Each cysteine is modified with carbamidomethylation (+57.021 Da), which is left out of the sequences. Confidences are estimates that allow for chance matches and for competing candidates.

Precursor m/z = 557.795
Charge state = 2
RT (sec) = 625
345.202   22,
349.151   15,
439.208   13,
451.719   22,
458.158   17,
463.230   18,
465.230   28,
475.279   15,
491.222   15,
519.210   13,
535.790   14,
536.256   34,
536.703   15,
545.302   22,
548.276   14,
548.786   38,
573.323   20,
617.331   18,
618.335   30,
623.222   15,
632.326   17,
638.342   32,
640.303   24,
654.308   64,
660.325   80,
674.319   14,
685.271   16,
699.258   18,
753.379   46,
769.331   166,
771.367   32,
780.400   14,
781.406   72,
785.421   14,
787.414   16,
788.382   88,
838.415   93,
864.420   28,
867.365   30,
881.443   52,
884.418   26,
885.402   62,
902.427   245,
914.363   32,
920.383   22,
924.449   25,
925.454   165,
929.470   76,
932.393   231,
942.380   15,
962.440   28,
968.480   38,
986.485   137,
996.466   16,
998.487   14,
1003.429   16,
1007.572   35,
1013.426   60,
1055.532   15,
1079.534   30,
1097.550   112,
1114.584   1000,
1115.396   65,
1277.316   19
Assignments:
mz,ion
475.279,y4+
638.342,y5+ +Y
785.421,y6+ +F
929.470,y8+ +GS
465.230,y8++
986.485,y9+ +G
640.303,b6+
753.379,b7+ +L
881.443,b8+ +Q
968.480,b9+ +S
864.420,b8-NH3+
548.786,parent-H2O++
1114.584,parent+
Proposed peptide: KGGSFYLQSK (confidence 0.90)
Explained intensity: 40% | Source protein: Mitochondrial import inner membrane translocase subunit TIM16 (PDIGIT_LOCUS13828, A0A9W4URR3) | Position in protein: 134-143 | Protein's organism: Periconia digitata | Observed mass: 1113.575 Da | Order not shown by the fragments: G3-S4

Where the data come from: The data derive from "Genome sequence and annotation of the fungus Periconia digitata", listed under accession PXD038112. The specimen is from Periconia digitata. Sample conditions: strain: Y3 (CNCM I-4278); material: mycelium. The proteins underwent trypsin digestion. Instrument used: timsTOF Pro.